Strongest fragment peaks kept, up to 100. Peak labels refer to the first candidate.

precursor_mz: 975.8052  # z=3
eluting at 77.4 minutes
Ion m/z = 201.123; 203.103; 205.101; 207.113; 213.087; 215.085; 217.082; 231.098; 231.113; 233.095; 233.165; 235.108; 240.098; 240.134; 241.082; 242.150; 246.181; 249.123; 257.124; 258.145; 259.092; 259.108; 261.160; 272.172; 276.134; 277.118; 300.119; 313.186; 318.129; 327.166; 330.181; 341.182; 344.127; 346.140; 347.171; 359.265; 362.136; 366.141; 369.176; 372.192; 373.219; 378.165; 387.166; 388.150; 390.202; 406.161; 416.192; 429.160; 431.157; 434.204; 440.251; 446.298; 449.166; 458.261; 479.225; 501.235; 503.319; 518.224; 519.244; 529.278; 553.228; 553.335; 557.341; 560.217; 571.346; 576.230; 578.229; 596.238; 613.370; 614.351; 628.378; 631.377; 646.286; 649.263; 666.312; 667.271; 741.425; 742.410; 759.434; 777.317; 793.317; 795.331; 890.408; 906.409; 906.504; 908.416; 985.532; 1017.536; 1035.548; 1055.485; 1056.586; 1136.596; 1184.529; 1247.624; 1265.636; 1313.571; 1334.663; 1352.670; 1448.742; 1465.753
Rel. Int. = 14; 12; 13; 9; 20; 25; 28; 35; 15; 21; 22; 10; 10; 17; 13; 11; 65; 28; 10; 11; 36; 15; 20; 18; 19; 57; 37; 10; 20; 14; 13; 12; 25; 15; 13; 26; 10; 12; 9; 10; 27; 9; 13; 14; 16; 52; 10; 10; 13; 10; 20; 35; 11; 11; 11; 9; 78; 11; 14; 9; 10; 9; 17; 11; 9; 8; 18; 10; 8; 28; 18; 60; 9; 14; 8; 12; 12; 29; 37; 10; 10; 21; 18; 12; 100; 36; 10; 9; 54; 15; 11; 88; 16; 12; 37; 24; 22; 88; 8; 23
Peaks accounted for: 246.181 -> y2 +VK, 359.265 -> y3 +I, 446.298 -> y4 +S, 503.319 -> y5 +G, 631.377 -> y6 +Q, 759.434 -> y7 +Q, 906.504 -> y8 +F, 1035.548 -> y9 +E, 1136.596 -> y10 +T, 1265.636 -> y11 +E, 1352.670 -> y12 +S, 1465.753 -> y13 +L, 233.095 -> b2 +MT, 362.136 -> b3 +E, 449.166 -> b4 +S, 596.238 -> b5 +F, 667.271 -> b6 +A, 795.331 -> b7 +Q, 908.416 -> b8 +L, 1055.485 -> b9 +F, 1184.529 -> b10 +E, 1313.571 -> b11 +E, 613.370 -> y6-H2O, 614.351 -> y6-NH3, 741.425 -> y7-H2O, 742.410 -> y7-NH3, 1017.536 -> y9-H2O, 1247.624 -> y11-H2O, 1334.663 -> y12-H2O, 215.085 -> b2-H2O, 344.127 -> b3-H2O, 431.157 -> b4-H2O, 578.229 -> b5-H2O, 649.263 -> b6-H2O, 777.317 -> b7-H2O, 890.408 -> b8-H2O, 205.101 -> a2, 201.123 -> int. LS, 203.103 -> int. TE-CO, 207.113 -> int. SF-CO, 213.087 -> int. TE-H2O, 217.082 -> int. ES, 231.098 -> int. TE, 233.165 -> int. LF-CO, 235.108 -> int. SF, 240.134 -> int. GSI-H2O, 241.082 -> int. EE-H2O, 242.150 -> int. QL, 249.123 -> int. FE-CO, 257.124 -> int. QQ, 258.145 -> int. GSI, 259.092 -> int. EE, 259.108 -> int. FE-H2O, 261.160 -> int. LF, 276.134 -> int. FQ, 277.118 -> int. FE, 300.119 -> int. TES-H2O, 313.186 -> int. AQL, 318.129 -> int. TES, 347.171 -> int. FAQ, 372.192 -> int. LFE-H2O, 378.165 -> int. TEF, 388.150 -> int. FEE-H2O, 390.202 -> int. LFE, 406.161 -> int. FEE, 434.204 -> int. SFAQ, 519.244 -> int. LFEE, 553.228 -> int. FEEF
Ranked matches:
- MTESFAQLFEEFLSETEFQQGSIVK - firm
Mods: none; Monoisotopic mass: 2924.3790 Da; Intensity explained: 82%; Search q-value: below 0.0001; Taxon: Aliivibrio salmonicida; Stretches of unproven order: M1-T2, V24-K25

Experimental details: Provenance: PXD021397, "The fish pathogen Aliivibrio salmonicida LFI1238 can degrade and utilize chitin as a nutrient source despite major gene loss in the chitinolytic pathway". Source species: Aliivibrio salmonicida LFI1238. Sample conditions: strain: LFI1238; medium: minimal medium with 1% beta-chitin as sole carbon source; time: mid-exponential phase. The proteins were cleaved with trypsin. Setup: Q Exactive, HCD.